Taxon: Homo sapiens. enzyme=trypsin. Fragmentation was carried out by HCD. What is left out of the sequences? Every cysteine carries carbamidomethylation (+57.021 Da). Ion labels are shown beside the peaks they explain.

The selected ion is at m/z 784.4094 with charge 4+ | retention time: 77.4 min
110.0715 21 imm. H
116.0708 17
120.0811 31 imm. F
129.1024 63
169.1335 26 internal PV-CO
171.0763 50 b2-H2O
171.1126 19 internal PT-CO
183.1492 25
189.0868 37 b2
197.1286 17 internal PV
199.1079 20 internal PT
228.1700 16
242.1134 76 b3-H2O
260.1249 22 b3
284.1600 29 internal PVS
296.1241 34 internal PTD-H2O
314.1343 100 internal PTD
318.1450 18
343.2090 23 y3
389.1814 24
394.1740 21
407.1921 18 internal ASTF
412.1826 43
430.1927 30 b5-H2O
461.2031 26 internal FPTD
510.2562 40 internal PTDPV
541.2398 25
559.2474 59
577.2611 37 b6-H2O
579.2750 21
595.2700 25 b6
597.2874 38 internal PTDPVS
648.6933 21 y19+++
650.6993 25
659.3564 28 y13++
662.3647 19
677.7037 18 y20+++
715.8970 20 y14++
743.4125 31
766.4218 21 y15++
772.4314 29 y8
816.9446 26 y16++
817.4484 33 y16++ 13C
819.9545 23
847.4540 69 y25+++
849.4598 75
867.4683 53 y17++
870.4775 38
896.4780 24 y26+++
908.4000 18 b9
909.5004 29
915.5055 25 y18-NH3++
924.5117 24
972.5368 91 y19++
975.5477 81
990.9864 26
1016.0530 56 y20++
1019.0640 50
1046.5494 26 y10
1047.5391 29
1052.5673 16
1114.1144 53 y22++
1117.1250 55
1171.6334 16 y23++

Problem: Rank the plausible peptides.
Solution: STASTFPTDPVSPLTTTLSLAHHSSAALPAR - near certain